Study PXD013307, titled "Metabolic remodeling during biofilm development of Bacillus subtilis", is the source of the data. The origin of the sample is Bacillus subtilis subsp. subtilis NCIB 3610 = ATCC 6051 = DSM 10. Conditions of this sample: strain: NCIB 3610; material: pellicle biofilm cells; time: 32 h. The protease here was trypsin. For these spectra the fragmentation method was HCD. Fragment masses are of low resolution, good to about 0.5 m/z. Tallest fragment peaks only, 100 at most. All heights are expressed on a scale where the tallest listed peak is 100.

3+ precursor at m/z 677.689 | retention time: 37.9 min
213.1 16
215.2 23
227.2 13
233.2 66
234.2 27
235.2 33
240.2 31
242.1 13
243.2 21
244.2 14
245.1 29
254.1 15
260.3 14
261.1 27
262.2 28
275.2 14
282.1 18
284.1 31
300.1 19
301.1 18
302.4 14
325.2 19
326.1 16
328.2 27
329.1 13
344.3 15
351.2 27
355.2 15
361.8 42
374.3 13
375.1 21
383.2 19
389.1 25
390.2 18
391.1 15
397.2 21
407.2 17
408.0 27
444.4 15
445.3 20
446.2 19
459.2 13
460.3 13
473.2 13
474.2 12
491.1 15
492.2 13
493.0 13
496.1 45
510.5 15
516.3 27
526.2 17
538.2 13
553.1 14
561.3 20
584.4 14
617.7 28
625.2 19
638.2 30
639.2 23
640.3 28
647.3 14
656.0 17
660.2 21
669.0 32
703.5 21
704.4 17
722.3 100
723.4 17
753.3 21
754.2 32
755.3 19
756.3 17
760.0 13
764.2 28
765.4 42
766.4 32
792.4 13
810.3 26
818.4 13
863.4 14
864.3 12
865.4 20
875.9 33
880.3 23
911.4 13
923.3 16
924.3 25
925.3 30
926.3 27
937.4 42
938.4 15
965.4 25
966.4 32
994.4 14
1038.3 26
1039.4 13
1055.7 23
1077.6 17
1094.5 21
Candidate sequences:
* (-17.03)-QAVDEVLRNDQYTAGIKK	very likely, 95%
Mods: cyclisation to pyroglutamate on the N-terminus; Formula: C88H143N25O30; Monoisotopic mass: 2030.0433 Da; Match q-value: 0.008; Source protein: Uncharacterized UDP-glucosyltransferase YdhE (ydhE, O05496); Protein positions: 351-368; Measured neutral mass: 2030.045 Da; Residues the ladder does not order: Q1-A2, R8-T13, G15-I16
Assignments: 275.2 (y2); 282.1 (b3); 397.2 (b4); 445.3 (y4); 516.3 (y5); 526.2 (b5); 625.2 (b6); 647.3 (y11^2); 753.3 (y13^2); 875.9 (y15^2); 925.3 (y16^2)